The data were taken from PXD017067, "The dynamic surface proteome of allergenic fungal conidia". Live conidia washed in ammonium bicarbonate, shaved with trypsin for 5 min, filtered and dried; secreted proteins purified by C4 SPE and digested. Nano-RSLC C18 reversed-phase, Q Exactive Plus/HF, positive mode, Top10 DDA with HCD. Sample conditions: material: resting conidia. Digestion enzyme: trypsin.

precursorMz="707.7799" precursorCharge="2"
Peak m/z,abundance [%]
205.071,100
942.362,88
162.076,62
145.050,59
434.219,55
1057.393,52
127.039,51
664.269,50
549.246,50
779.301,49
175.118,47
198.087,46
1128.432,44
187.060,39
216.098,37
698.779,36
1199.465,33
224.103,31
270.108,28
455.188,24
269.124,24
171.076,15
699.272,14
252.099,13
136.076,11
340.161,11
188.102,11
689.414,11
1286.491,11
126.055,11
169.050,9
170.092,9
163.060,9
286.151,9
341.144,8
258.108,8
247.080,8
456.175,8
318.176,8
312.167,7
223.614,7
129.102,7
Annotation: 136.076 [Y immonium], 175.118 [y1], 188.102 [a2], 198.087 [b2-H2O], 216.098 [b2], 258.108 [internal AAD], 269.124 [b3-H2O], 270.108 [b3-NH3], 286.151 [y2-NH3], 340.161 [b4-H2O], 341.144 [b4-NH3], 434.219 [y3], 455.188 [b5-H2O], 456.175 [b5-NH3], 549.246 [y4], 664.269 [y5], 698.779 [parent-H2O^2], 699.272 [parent-NH3^2], 779.301 [y6], 942.362 [y7], 1057.393 [y8], 1128.432 [y9], 1199.465 [y10], 1286.491 [y11]
Matches:
* QSAADYDDDMQR (high)
Molecular formula: C55H83N17O25S | Cleavages seen: 10 of 11 | Protein: Alpha-1,3-glucanase/mutanase, putative (AFUA_2G03980, Q4WHW3) | Precursor neutral mass: 1413.545 Da | Order not fixed by the main ion series: M10-Q11